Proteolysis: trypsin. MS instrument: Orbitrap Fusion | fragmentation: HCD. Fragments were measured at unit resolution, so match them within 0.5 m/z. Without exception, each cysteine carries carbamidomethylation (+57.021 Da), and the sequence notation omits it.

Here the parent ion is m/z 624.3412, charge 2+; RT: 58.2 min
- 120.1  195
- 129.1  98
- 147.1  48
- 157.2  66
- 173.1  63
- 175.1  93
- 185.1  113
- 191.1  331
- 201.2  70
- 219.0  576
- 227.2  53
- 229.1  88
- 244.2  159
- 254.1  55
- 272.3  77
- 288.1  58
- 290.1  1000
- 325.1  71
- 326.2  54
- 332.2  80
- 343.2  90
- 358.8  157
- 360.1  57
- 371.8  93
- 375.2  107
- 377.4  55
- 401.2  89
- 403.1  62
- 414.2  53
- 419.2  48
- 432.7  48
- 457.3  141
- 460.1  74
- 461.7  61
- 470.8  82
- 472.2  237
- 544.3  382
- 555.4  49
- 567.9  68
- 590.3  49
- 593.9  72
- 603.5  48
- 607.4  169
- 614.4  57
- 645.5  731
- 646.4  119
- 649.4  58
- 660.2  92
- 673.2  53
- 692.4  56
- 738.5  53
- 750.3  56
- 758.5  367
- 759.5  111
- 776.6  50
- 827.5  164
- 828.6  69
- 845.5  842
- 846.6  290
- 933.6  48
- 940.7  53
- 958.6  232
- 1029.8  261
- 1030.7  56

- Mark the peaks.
  y1+	175.1
y3+	343.2
y4+	457.3
y5+	544.3
y6+	645.5
y7+	758.5
y8+	845.5
y9+	958.6
y10+	1029.8
b2+	219.0
b3+	290.1
b6+	603.5
y1-H2O+	157.2
y2-NH3+	229.1
y8-H2O+	827.5
y9-H2O++	470.8
b2-H2O+	201.2
b3-H2O+	272.3
b5-H2O+	472.2
a2+	191.1
a4+	375.2
immonium F	120.1
y6+ isotope	646.4
y7+ isotope	759.5
y8-H2O+ isotope	828.6
y8+ isotope	846.6
y10+ isotope	1030.7

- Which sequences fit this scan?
    AFALSLTSNPAR [99%]

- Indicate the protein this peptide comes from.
  RNA polymerase sigma factor (ecfG, A0A1S1P3C6), residues 85 to 96.

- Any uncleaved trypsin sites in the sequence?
  No site was missed.

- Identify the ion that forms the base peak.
  That's b3+ at m/z 290.1, in other words the first 3 residues (AFA), charge 1+.

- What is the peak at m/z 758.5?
  At m/z 758.5: y7+, corresponding to the last 7 residues (LTSNPAR), charge 1+.